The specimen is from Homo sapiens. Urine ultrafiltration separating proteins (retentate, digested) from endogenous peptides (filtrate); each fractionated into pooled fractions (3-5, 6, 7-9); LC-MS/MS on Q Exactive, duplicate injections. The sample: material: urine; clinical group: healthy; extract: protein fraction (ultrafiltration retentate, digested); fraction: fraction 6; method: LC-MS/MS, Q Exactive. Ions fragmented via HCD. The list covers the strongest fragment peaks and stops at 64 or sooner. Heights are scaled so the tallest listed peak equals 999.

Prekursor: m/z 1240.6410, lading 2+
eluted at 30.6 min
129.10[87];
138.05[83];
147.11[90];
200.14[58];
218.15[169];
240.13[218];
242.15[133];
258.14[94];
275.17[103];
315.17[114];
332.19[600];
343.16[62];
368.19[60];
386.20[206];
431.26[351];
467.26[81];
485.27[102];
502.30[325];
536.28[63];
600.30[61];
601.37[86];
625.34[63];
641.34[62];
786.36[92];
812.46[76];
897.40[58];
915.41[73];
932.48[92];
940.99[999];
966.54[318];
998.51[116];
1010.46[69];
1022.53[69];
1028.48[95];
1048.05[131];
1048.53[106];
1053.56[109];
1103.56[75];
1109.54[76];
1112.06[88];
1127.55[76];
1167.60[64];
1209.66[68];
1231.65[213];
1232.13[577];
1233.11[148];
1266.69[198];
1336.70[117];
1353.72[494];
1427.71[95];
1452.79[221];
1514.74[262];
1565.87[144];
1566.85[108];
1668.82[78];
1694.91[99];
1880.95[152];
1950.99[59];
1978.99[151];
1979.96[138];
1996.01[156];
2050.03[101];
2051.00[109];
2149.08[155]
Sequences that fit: {"GSIQVDGEELVSGRSPGPNVAVNAK": "99%"}
Monoisotopic mass: 2479.2667 Da; Precursor mass error: +0.3 ppm; Bonds covered: 19 of 24; Stretches of unproven order: G1-I3, G7-E8, P16-G17, P18-N19
What each peak is: 147.11 is y1; 218.15 is y2; 332.19 is y3; 431.26 is y4; 502.30 is y5; 601.37 is y6; 812.46 is y8; 966.54 is y10; 1053.56 is y11; 1209.66 is y12; 1266.69 is y13; 1353.72 is y14; 1452.79 is y15; 1565.87 is y16; 1694.91 is y17; 1880.95 is y19; 940.99 is y19^2; 1996.01 is y20; 998.51 is y20^2; 1048.05 is y21^2; 1112.06 is y22^2; 258.14 is b3; 386.20 is b4; 485.27 is b5; 600.30 is b6; 786.36 is b8; 915.41 is b9; 1028.48 is b10; 1127.55 is b11; 1427.71 is b14; 1514.74 is b15; 1668.82 is b17; 1978.99 is b20; 2050.03 is b21; 2149.08 is b22; 1167.60 is b24^2; 129.10 is y1-H2O; 200.14 is y2-H2O; 315.17 is y3-NH3; 625.34 is y13-NH3^2; 1336.70 is y14-NH3; 932.48 is y19-NH3^2; 1103.56 is y22-NH3^2; 240.13 is b3-H2O; 368.19 is b4-H2O; 467.26 is b5-H2O; 897.40 is b9-H2O; 1109.54 is b11-H2O; 1950.99 is a20; 1231.65 is p-H2O^2; 1232.13 is p-NH3^2; 242.15 is int(IQ); 343.16 is int(QVD); 536.28 is int(PGPNVA)